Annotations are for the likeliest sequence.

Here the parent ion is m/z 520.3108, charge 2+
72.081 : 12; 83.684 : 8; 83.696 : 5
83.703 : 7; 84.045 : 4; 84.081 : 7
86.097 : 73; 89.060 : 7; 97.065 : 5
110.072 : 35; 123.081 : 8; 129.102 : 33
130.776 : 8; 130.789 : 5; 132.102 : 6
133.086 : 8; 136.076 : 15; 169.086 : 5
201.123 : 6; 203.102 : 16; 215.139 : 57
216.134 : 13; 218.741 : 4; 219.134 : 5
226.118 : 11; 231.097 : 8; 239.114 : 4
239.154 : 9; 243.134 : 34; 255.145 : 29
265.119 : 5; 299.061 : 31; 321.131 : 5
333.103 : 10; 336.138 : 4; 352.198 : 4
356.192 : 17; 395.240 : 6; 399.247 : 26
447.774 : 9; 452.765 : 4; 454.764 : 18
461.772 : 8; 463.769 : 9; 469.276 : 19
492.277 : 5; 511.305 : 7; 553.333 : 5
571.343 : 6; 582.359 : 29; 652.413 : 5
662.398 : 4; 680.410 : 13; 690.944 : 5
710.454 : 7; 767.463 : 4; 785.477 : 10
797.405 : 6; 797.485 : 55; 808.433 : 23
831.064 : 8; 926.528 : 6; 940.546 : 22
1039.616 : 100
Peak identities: 255.145 -> y2 +HV, 356.192 -> y3 +T, 469.276 -> y4 +L, 582.359 -> y5 +I, 710.454 -> y6 +K, 797.485 -> y7 +S, 399.247 -> y7++, 926.528 -> y8 +E, 463.769 -> y8++, 243.134 -> b2 +LE, 571.343 -> b5 +SKI, 785.477 -> b7 +LT, 461.772 -> b8++ +H, 454.764 -> y8-H2O++, 553.333 -> b5-H2O, 767.463 -> b7-H2O, 452.765 -> b8-H2O++, 215.139 -> a2, 511.305 -> precursor-H2O++, 1039.616 -> precursor, 216.134 -> int. SK, 239.114 -> int. TH, 352.198 -> int. LTH, 72.081 -> immonium V, 84.045 -> immonium E-H2O, 84.081 -> immonium K-NH3, 86.097 -> immonium L/I, 110.072 -> immonium H
Hits:
  LESKILTHV	high, 99%
Calculated monoisotopic mass: 1038.6073 Da
Mass error: -0.3 ppm
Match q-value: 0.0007
From protein: SUN domain-containing protein 2 (SUN2, Q9UH99)
Position in protein: 488-496
Measured neutral mass: 1038.607 Da
Stretches of unproven order: none

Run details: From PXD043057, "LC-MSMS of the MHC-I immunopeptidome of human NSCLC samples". The sample derives from Homo sapiens. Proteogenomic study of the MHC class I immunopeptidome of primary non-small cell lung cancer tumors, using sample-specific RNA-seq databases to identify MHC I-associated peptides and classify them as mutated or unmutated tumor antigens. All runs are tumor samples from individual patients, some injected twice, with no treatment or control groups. Sample details: material: lung tumor tissue; clinical group: non-small cell lung carcinoma; extract: MHC class I immunoprecipitation (W6/32), eluted peptides. Enzyme: none (no digestion step). The mass spectrometer used for acquisition was orbitrap.